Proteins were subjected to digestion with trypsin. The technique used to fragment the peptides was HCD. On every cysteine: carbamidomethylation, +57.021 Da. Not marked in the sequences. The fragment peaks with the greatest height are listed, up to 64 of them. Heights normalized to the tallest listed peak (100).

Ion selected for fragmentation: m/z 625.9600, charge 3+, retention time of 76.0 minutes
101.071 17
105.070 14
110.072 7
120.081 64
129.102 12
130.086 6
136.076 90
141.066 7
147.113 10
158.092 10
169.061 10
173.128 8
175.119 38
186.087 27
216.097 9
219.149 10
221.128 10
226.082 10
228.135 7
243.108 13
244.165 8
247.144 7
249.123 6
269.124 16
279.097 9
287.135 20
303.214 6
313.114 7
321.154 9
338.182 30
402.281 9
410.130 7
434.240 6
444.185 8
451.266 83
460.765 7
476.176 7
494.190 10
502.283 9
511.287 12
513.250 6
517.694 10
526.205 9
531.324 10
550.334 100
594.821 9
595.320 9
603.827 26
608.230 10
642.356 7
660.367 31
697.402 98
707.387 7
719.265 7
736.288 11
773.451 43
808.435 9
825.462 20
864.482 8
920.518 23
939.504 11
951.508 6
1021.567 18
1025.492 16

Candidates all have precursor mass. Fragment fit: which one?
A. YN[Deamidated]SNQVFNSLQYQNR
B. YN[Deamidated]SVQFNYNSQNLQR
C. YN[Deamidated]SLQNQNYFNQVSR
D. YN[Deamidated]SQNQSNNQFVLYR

Best fit: D
Totals of matched b and y ions: 3 for A, 2 for B, 2 for C and 11 for D.

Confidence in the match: 0.98
What each peak is: immonium Q = 101.07 | immonium F = 120.08 | immonium Y = 136.08 | y1-NH3 = 158.09 | y1 = 175.12 | int SQ = 216.10 | int FV-CO = 219.15 | int QN = 243.11 | int FV = 247.14 | b2 = 279.10 | y2-NH3 = 321.15 | y2 = 338.18 | y3-NH3 = 434.24 | int NQSN = 444.19 | y3 = 451.27 | b4-H2O = 476.18 | b4 = 494.19 | y4 = 550.33 | b5 = 608.23 | y5 = 697.40 | b6-NH3 = 719.27 | b6 = 736.29 | y6-NH3 = 808.44 | y6 = 825.46 | y7 = 939.50